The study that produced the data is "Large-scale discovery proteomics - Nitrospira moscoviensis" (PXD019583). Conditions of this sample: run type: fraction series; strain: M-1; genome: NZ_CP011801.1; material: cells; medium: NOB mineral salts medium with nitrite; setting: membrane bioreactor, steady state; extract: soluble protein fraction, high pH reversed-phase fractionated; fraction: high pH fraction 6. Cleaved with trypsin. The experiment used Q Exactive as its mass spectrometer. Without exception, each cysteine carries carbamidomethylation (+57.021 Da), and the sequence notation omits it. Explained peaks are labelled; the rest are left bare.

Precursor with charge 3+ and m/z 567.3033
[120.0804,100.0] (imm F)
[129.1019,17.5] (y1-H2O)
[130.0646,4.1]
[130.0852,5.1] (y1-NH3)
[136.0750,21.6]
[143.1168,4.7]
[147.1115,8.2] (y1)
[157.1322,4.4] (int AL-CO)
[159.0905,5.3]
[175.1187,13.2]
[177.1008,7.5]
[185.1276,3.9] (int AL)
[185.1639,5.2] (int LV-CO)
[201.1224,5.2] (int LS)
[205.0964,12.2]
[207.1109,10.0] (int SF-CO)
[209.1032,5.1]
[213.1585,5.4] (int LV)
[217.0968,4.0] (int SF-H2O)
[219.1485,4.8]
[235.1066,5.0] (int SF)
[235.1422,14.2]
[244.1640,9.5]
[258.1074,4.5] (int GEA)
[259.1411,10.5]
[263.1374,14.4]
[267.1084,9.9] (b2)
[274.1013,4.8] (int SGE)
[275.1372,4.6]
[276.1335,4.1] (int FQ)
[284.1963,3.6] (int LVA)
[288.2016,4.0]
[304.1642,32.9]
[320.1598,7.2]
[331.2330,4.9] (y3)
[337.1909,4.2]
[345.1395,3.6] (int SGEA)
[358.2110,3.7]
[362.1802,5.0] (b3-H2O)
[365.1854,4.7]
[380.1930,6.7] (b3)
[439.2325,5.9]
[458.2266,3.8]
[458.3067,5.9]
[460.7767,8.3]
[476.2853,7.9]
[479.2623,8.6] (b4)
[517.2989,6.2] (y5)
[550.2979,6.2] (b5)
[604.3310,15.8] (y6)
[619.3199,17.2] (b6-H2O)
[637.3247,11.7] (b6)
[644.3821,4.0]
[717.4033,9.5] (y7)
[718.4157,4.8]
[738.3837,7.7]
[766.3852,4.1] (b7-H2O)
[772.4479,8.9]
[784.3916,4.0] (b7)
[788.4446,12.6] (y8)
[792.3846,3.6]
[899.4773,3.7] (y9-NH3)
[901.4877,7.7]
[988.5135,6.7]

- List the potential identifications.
  HELVASFQALSGEALK
P(correct): 99%

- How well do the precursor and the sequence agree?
  Using the theoretical m/z of 567.3053, one obtains an error of -3.5 ppm.

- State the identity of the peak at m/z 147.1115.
  Identity of m/z 147.1115: y1 - the last residue (K), charge 1+.